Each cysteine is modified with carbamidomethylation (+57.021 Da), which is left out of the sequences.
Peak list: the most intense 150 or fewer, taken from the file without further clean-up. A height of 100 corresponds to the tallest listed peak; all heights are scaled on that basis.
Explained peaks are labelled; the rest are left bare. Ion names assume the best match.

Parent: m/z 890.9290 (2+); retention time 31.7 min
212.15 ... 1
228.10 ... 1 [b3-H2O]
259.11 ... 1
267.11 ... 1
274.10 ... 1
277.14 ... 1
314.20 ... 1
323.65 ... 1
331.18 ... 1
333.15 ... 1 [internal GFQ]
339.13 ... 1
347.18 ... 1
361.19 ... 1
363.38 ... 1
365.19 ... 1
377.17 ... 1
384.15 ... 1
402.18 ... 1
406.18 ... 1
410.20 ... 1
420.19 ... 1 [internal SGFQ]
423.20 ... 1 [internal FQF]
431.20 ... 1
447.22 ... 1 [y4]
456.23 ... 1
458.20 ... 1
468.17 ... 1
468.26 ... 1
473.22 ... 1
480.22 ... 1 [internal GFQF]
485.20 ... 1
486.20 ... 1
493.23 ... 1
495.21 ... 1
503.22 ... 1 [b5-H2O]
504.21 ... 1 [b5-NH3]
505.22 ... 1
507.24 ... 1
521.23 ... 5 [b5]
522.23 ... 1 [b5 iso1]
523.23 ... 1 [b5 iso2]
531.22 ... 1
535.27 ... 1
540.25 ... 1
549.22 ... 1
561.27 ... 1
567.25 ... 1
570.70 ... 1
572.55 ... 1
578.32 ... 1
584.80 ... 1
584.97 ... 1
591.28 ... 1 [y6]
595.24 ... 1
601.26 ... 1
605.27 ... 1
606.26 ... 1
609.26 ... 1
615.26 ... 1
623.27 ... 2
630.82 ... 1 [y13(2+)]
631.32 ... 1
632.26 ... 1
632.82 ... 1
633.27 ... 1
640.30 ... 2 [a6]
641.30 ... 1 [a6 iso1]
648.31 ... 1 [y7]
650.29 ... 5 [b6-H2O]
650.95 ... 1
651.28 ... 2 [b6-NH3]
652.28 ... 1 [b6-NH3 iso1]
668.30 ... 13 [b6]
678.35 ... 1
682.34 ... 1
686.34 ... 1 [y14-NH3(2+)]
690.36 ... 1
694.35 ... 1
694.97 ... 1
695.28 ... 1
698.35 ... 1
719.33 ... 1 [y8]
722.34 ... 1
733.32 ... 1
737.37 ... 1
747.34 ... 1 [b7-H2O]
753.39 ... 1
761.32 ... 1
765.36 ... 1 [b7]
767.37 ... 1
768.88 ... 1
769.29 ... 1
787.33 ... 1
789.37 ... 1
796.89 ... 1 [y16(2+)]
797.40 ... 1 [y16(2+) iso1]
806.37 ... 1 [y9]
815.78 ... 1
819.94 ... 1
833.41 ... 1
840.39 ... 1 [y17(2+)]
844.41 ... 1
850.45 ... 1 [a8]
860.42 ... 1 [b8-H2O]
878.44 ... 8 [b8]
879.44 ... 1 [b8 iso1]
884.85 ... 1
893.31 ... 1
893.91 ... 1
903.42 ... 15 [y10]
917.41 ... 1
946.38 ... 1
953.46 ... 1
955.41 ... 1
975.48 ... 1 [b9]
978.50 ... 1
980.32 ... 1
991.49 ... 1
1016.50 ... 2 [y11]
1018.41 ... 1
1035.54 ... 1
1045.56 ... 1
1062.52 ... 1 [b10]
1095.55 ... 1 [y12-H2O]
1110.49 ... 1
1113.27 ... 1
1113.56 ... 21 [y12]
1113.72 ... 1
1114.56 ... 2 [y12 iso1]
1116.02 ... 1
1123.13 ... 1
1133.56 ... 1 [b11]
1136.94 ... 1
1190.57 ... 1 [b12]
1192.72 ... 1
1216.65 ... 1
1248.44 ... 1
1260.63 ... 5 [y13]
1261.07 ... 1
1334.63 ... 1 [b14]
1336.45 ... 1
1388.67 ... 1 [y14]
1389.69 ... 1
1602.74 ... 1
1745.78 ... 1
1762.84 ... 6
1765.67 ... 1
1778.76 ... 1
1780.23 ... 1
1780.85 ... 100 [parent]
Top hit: TSGFQFPLPSAGGSSANR (prob. 99%)
Precursor mass error: -5.9 ppm; Intensity explained: 85%; Bond coverage: 12 of 17; Order taken from the database: G3-F4, G13-S14, S15-R18

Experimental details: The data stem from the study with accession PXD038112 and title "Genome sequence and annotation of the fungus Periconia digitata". The material is from Periconia digitata. Enzymatic digestion was performed using trypsin. MS instrument: timsTOF Pro.